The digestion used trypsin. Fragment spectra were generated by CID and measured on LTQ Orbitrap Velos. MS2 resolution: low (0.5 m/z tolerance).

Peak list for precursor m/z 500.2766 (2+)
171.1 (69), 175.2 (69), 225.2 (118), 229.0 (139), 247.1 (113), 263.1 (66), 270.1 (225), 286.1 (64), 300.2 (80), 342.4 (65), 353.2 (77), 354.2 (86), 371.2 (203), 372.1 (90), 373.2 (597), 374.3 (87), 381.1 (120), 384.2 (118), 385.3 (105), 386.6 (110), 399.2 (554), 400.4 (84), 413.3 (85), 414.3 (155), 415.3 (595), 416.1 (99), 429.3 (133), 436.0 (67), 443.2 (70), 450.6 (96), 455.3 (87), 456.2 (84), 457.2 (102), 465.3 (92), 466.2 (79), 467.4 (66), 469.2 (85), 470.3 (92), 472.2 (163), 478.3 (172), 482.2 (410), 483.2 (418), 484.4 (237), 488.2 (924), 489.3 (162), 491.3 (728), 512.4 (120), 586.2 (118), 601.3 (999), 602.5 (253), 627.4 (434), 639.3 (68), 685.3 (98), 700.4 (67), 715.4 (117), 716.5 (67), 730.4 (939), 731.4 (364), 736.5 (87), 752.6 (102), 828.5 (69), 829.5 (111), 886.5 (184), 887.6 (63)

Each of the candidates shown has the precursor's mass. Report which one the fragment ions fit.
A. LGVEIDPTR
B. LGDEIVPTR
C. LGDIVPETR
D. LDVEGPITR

A. Count of matched b and y ions: 13 for A, 9 for B, 8 for C and 5 for D.

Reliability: confident
Fragment matches:
y_1	175.2
y_3	373.2
y_4	488.2
y_5	601.3
y_6	730.4
y_7	829.5
y_7(2+)	415.3
y_8	886.5
b_2	171.1
b_3	270.1
b_4	399.2
b_5	512.4
b_6	627.4
b_4-18	381.1
a_4	371.2
precursor-18(2+)	491.3
y_3+i	374.3
b_4+i	400.4
y_4+i	489.3
y_5+i	602.5
y_6+i	731.4
y_8+i	887.6